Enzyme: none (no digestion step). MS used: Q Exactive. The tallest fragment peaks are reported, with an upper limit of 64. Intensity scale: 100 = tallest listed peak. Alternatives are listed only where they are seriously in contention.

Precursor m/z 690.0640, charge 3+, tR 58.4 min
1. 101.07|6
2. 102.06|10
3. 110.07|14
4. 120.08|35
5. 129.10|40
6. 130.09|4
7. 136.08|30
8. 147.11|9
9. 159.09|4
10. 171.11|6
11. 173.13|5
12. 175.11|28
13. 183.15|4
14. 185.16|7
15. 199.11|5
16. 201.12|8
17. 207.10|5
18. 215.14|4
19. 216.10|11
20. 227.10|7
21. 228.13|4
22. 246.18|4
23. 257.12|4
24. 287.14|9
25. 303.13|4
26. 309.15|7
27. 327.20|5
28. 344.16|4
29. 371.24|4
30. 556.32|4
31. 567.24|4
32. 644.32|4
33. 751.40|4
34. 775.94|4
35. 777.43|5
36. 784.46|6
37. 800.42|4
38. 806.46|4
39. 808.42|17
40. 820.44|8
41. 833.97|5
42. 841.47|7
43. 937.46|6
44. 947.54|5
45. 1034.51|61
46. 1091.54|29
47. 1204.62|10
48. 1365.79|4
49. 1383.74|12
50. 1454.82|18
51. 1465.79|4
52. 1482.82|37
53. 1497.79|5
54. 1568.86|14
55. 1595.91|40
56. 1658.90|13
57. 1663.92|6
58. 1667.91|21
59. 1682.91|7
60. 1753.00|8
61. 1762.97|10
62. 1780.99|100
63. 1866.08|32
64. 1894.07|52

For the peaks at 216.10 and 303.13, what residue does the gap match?
The separation is 87.03, consistent with serine (S) at residue mass 87.03.

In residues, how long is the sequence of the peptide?
Length: 21 residues.

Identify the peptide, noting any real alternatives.
SQSLLDRKEVLGGVIAGGLVG, 99%

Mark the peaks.
y2 (175.11) | b2 (216.10) | b3 (303.13) | b6 (644.32) | b7 (800.42) | b14 (1482.82) | b15 (1595.91) | b16++ (833.97) | b18 (1780.99) | b19 (1894.07) | b19++ (947.54) | y4-H2O (327.20) | b14-NH3 (1465.79) | b18-H2O (1762.97) | a18 (1753.00) | a19 (1866.08) | int(LGG) (228.13) | imm. Q (101.07) | imm. E (102.06)

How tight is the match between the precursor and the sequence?
Theory gives m/z 690.0635; the error is then +0.7 ppm.

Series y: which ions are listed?
y2.

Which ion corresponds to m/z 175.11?
m/z 175.11, ion y2, the last 2 residues (VG), charge 1+.

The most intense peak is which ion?
The signal at m/z 1780.99 corresponds to b18, namely the first 18 residues (SQSLLDRKEVLGGVIAGG), charge 1+.